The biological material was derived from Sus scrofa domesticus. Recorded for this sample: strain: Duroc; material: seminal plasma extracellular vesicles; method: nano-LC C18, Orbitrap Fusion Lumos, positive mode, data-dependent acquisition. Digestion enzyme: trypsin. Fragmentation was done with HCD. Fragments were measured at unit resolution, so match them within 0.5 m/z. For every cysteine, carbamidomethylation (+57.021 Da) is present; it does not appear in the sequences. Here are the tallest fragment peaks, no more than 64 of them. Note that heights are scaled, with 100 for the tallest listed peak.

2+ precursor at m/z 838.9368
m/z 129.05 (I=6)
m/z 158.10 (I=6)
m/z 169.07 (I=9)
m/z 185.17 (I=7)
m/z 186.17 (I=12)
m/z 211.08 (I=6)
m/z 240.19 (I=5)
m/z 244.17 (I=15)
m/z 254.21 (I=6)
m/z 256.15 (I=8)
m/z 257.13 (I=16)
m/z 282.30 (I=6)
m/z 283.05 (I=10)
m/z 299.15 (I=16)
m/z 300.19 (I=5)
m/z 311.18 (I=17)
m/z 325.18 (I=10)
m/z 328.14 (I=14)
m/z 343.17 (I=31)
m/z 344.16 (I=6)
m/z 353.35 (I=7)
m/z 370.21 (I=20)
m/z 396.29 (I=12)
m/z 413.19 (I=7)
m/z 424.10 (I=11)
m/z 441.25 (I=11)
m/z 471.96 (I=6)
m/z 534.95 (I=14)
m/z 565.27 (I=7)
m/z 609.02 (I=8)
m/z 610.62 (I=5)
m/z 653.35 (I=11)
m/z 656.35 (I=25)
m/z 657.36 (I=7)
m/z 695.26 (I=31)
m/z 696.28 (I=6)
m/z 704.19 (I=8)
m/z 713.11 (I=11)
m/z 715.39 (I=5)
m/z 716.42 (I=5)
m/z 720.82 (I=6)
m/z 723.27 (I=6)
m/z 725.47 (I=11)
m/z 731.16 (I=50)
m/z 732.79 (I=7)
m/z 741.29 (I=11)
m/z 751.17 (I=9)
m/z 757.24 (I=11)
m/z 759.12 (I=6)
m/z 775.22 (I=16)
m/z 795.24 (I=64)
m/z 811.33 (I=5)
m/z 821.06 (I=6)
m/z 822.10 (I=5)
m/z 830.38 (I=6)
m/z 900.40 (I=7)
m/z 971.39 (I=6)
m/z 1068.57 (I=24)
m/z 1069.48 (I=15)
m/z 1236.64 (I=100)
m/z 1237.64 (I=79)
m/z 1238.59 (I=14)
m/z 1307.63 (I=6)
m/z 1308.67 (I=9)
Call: LANAAPAPAEDAIEPRA [99%]
Modifications: none
Molecular formula: C72H117N21O25
Calculated monoisotopic mass: 1675.8529 Da
Intensity explained: 43%
Cleavages seen: 9 of 16
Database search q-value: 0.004
Residues whose order the peaks leave open: L1-A2, P6-A7, E10-D11, A12-E14, P15-A17
Marked peaks:
185.17 b2
299.15 b3
325.18 y3-H2O
343.17 y3
370.21 b4
413.19 a5
424.10 b5-NH3
441.25 b5
534.95 y10++
656.35 y6
657.36 y6 M+1
900.40 y8
971.39 y9
1068.57 y10
1069.48 y10 M+1
1236.64 y12
1237.64 y12 M+1
1307.63 y13